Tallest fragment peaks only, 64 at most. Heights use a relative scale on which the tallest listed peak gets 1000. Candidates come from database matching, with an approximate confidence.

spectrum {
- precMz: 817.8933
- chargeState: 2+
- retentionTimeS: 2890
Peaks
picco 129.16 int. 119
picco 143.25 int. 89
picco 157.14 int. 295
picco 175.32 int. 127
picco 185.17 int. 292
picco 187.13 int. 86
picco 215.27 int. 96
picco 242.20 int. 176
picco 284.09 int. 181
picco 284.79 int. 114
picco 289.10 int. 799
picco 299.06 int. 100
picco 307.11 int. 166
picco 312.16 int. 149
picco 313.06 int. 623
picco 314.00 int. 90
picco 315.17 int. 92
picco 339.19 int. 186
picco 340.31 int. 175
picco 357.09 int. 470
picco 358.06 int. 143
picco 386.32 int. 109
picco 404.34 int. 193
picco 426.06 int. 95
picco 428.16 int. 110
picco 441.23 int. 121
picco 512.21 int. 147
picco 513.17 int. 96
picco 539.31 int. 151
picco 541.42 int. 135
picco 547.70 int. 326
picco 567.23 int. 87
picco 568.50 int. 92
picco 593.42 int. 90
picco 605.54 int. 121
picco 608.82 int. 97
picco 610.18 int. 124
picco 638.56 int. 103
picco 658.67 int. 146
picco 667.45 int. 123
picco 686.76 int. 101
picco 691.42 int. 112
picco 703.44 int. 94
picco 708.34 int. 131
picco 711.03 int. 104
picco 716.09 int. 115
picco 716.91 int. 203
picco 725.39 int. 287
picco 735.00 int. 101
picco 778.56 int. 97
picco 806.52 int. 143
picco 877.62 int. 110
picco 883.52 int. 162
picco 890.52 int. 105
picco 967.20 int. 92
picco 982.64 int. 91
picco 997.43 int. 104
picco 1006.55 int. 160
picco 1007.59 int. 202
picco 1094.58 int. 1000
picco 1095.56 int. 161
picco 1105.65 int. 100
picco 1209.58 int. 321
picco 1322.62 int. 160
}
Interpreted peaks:
175.32: y1
289.10: y2
404.34: y3
567.23: y4
725.39: y6
883.52: y8
997.43: y9
1094.58: y10
547.70: y10^2+
1209.58: y11
605.54: y11^2+
1322.62: y12
185.17: b2
313.06: b3
541.42: b5
638.56: b6
386.32: y3-H2O
708.34: y6-NH3
157.14: y1-H2O or a2
1095.56: y10 isotope
Proposed peptide: AIQLDPNSASAYN(deam)NR
Assignment confidence: good
Alternatives: AIQLDPNSASAYNN(deam)R (speculative)
These differ only in where the modification sits.
Chemical formula: C68H107N21O26; Calculated monoisotopic mass: 1633.7696 Da; Precursor error: +1.5 ppm; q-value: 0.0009

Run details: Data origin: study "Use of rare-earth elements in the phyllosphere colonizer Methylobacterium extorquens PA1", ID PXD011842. Organism of origin: Methylorubrum extorquens PA1. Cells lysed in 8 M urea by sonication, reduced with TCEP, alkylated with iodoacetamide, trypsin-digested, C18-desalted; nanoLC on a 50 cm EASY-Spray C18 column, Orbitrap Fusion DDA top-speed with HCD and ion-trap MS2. Conditions of this sample: strain: PA1; material: bacterial cells. The protein sample was treated with trypsin for digestion. Spectra were recorded on Orbitrap Fusion using HCD fragmentation. Fragment m/z values are accurate only to about 0.5.